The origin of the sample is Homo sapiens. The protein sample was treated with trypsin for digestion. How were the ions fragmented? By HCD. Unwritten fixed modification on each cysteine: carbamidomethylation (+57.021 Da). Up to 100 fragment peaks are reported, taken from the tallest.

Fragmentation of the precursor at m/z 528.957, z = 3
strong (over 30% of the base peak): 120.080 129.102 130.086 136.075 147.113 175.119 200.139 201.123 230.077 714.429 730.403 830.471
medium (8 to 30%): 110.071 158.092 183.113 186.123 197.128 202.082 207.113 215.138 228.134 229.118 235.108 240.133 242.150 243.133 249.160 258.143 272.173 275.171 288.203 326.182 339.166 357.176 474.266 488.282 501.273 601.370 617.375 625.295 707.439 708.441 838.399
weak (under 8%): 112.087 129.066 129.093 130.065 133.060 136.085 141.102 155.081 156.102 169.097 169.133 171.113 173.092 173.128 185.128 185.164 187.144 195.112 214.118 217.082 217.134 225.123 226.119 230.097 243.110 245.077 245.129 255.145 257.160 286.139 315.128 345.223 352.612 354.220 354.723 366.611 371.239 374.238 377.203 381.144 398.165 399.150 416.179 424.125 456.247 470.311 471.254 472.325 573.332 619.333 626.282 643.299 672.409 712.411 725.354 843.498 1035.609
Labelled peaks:
147.113 → y1 +K
275.171 → y2 +Q
374.238 → y3 +V
488.282 → y4 +N
601.370 → y5 +L
730.403 → y6 +E
843.498 → y7 +I
315.128 → b3 +QAD
416.179 → b4 +T
643.299 → b6 +LN
129.102 → y1-H2O
130.086 → y1-NH3
257.160 → y2-H2O
258.143 → y2-NH3
471.254 → y4-NH3
712.411 → y6-H2O
398.165 → b4-H2O
399.150 → b4-NH3
625.295 → b6-H2O
626.282 → b6-NH3
725.354 → b7-NH3
Peptide call: QADTLNVIELNVQK [0.99]
Mods: none; Molecular formula: C68H117N19O24; Theoretical neutral mass: 1583.8519 Da; Intensity explained: 24%; Measured neutral mass: 1583.849 Da